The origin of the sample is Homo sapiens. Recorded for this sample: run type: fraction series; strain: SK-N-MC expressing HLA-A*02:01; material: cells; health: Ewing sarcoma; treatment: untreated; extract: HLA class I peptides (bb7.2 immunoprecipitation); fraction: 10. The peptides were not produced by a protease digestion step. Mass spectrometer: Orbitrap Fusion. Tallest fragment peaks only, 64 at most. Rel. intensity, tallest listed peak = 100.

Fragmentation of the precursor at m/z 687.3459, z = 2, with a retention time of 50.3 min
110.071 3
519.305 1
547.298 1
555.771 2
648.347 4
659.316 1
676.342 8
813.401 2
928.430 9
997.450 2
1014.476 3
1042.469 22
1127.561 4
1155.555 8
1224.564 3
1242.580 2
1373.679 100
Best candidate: RLNYEHDNISL (confidence 0.99)
Modified residues: none; Elemental formula: C59H92N18O20; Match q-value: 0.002; Species: Homo sapiens; Observed mass: 1372.677 Da; Order taken from the database: R1-Y4
Peak identities: 547.298 (b4+), 676.342 (b5+ +E), 813.401 (b6+ +H), 928.430 (b7+ +D), 1042.469 (b8+ +N), 1155.555 (b9+ +I), 1242.580 (b10+ +S), 659.316 (b5-NH3+), 519.305 (a4+), 648.347 (a5+), 1014.476 (a8+), 1127.561 (a9+), 1373.679 (precursor+), 110.071 (imm H)